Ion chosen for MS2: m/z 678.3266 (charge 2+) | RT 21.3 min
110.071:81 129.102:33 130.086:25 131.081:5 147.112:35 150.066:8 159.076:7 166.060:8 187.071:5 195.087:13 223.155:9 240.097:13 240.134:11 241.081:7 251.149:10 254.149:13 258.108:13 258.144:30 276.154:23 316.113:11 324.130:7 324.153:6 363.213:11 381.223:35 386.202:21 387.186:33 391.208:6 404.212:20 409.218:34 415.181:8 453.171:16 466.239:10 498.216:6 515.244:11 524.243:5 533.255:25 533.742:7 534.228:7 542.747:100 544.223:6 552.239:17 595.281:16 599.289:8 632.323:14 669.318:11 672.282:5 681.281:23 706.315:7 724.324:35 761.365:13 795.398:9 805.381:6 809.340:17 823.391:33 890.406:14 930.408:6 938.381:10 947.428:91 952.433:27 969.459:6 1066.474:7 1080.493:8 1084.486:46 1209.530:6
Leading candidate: GTIHGEEVEQEK
Estimated confidence: 99%
Runners-up: none
Formula: C56H90N16O23; Theoretical neutral mass: 1354.6365 Da; Error: +1.6 ppm; Bonds covered: 10 of 11; Measured neutral mass: 1354.639 Da; Residues whose order the peaks leave open: G1-T2
Peak identities: 542.747 [y9++], 947.428 [y8], 110.071 [imm. H], 1084.486 [y9], 147.112 [y1], 381.223 [a4], 724.324 [b7], 409.218 [b4], 387.186 [y3-NH3], 823.391 [b8], 129.102 [y1-H2O], 258.144 [y2-H2O], 952.433 [b9], 130.086 [y1-NH3], 533.255 [y4], 276.154 [y2], 386.202 [y3-H2O], 404.212 [y3], 453.171 [HGEE internal], 595.281 [b6], 632.323 [y5], 890.406 [y7], 761.365 [y6], 258.108 [EQ internal], 240.097 [EQ-H2O internal], 195.087 [HG internal], 254.149 [b3-H2O], 316.113 [GEE internal], 515.244 [y4-H2O], 669.318 [p-H2O++], 251.149 [IH internal], 466.239 [b5], 795.398 [a8], 223.155 [IH-CO internal], 1080.493 [b10], 599.289 [y10++], 415.181 [GEEV internal], 324.130 [HGE internal], 533.742 [y9-H2O++], 159.076 [b2], 534.228 [y9-NH3++], 1066.474 [y9-H2O], 706.315 [b7-H2O], 391.208 [b4-H2O], 1209.530 [b11], 930.408 [y8-NH3], 805.381 [b8-H2O], 131.081 [a2], 187.071 [GE internal]

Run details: Species of origin: Homo sapiens. Experimental condition: clinical group: histologically normal; time: adult; material: CD8+ T cells; extract: basic reversed-phase peptide fractionation; method: basic reversed-phase fractionation, LTQ Orbitrap Elite; fraction: 10. Peptides were produced with trypsin as the protease. Fragmented using HCD.